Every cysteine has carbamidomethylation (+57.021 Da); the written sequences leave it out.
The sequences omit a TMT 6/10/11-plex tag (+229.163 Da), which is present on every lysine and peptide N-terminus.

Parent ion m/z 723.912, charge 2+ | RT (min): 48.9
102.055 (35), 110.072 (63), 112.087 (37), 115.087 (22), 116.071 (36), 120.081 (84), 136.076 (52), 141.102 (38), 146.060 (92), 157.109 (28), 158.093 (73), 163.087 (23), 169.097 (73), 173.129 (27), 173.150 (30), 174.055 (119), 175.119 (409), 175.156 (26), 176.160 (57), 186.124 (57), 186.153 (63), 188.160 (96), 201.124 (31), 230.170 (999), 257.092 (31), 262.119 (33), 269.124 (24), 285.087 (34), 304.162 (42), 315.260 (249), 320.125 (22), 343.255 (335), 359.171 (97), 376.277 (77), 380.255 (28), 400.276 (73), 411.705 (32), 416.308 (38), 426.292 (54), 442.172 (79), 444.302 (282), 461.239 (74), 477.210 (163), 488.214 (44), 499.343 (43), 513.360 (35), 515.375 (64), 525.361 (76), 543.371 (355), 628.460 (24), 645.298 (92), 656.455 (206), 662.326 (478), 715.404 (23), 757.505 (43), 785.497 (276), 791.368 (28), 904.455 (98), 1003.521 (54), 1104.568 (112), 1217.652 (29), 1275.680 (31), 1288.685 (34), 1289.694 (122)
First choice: LTVIEPAW[Trp->Kynurenin]ER [very likely]
Theoretical neutral mass: 1445.8081 Da
Matched intensity: 76%
Cleavages seen: 7 of 9
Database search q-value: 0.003
Protein match: Titin (Ttn, A2ASS6)
Protein positions: 9628-9637
Organism: Mus musculus
Neutral mass: 1445.809 Da
Order taken from the database: P6-W8
Peak identities: 102.055 [imm. E], 112.087 [imm. R-NH3], 141.102 [internal-PA-CO], 157.109 [y1-H2O+], 158.093 [y1-NH3+], 169.097 [internal-PA], 173.129 [internal-TV-CO], 175.119 [y1+], 201.124 [internal-TV], 230.170 [tag ion], 262.119 [internal-AW[Trp->Kynurenin]], 304.162 [y2+], 315.260 [a1+], 320.125 [internal-W[Trp->Kynurenin]E], 343.255 [b1+], 359.171 [internal-PAW[Trp->Kynurenin]], 416.308 [a2+], 426.292 [b2-H2O+], 444.302 [b2+], 477.210 [y3-NH3+], 488.214 [internal-EPAW[Trp->Kynurenin]], 515.375 [a3+], 525.361 [b3-H2O+], 543.371 [b3+], 628.460 [a4+], 645.298 [y5-NH3+], 656.455 [b4+], 662.326 [y5+], 715.404 [precursor-NH3++], 757.505 [a5+], 785.497 [b5+], 791.368 [y6+], 904.455 [y7+], 1003.521 [y8+], 1104.568 [y9+]

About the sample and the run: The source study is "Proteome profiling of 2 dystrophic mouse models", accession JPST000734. Species of origin: Mus musculus. Recorded for this sample: strain: C57BL/6 background; material: tibialis anterior muscle; health: mixed: healthy and Duchenne muscular dystrophy models; time: 16 weeks of age; multiplexed genotypes: wild type, mdx, mdx52 (3 mice each); fraction: IEF fraction 70. The proteins underwent trypsin digestion. The fragmentation method was HCD, and the measurements were made on Q Exactive.